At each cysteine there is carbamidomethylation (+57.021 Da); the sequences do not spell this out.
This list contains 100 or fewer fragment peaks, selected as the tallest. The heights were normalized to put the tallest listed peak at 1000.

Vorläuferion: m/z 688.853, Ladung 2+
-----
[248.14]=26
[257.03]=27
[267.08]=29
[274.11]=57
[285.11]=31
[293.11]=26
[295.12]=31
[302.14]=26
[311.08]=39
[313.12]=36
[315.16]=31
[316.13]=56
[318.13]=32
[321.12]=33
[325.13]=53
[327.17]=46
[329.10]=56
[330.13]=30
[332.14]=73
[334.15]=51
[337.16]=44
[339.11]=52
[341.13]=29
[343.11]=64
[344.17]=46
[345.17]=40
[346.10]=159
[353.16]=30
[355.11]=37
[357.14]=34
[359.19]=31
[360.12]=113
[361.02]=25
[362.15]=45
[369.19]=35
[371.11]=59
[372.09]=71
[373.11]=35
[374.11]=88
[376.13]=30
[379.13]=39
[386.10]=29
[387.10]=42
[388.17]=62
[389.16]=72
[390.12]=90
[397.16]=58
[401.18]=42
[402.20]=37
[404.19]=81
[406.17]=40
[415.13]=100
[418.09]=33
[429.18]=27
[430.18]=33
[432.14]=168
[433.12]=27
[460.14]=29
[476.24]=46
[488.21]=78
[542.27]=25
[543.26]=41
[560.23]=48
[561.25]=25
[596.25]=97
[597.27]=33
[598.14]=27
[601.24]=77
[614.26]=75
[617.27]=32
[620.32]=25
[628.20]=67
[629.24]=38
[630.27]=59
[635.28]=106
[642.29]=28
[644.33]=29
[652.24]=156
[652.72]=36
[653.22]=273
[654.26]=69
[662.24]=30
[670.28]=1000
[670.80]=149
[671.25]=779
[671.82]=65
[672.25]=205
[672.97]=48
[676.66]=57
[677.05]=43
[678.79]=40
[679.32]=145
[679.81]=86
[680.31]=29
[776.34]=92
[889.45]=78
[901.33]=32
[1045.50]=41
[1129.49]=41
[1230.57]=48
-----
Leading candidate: [+42.0106]-AFAGVLNDADITK
Probability: 90%
Modifications: acetylation on the N-terminus
Molecular formula: C61H97N15O21
Explained intensity: 12%
Backbone bonds with an ion: 8 of 12
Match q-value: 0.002
Residues the ladder does not order: A1-A3, D8-A9, D10-I11
Annotated peaks:
y2: 248.14
b3: 332.14
b4-H2O: 371.11
b4: 389.16
y4: 476.24
b5: 488.21
b6: 601.24
y6-H2O: 644.33
y6: 662.24
p-H2O²⁺: 679.81
y7: 776.34
y8: 889.45
b9: 901.33
y10: 1045.50
b11: 1129.49
b12: 1230.57

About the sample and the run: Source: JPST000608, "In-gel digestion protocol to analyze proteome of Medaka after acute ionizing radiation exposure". Chloroform/methanol/water homogenization, SDS-PAGE, each lane cut into 10 sections, in-gel DTT/iodoacetamide reduction-alkylation and trypsin digestion; nanoLC C18 PepMap 90 min gradient, Orbitrap Fusion, ion-trap CID MS2 top-speed. Recorded for this sample: organism: Oryzias latipes (Medaka); genotype: wild type. Digest: trypsin. Fragment tolerance: 0.5 m/z.